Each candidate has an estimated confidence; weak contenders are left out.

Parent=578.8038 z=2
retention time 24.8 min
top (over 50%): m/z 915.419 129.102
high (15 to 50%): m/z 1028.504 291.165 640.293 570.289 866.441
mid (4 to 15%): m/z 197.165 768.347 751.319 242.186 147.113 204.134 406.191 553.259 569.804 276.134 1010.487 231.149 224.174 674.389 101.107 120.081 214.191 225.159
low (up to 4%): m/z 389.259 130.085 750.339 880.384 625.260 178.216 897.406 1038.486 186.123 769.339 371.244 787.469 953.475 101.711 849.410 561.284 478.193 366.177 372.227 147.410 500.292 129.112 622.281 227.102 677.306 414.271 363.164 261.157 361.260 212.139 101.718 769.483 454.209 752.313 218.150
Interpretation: KIFQSFDSGK
Probability: 99%
Not ruled out: n/a
Calculated mass: 1155.5924 Da
Bond coverage: 9 of 9
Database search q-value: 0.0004
Termini: one end was not made by the enzyme
Order not shown by the fragments: none
Assignments: 915.419 y8+, 129.102 y1-H2O+, 1028.504 y9+, 291.165 y3+, 640.293 y6+, 570.289 p-NH3++, 866.441 b7+, 768.347 y7+, 751.319 y7-NH3+, 242.186 b2+, 147.113 y1+, 204.134 y2+, 406.191 y4+, 553.259 y5+, 569.804 p-H2O++, 276.134 int FQ, 1010.487 b9+, 224.174 b2-H2O+, 101.107 a1+, 120.081 F immonium, 214.191 a2+, 225.159 b2-NH3+, 389.259 b3+, 130.085 y1-NH3+, 750.339 y7-H2O+, 897.406 y8-H2O+, 186.123 y2-H2O+, 769.339 y7+ iso1, 371.244 b3-H2O+, 953.475 b8+, 849.410 b7-NH3+, 478.193 int QSFD, 372.227 b3-NH3+, 500.292 b4-NH3+, 622.281 y6-H2O+, 363.164 int FQS, 261.157 int IF, 361.260 a3+, 752.313 y7-NH3+ iso1

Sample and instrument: Sample conditions: run type: standard; material: synthetic tryptic peptide pool. Peptides were fragmented with HCD and the spectra were recorded on Orbitrap Fusion ETD. The peptides are synthetic standards.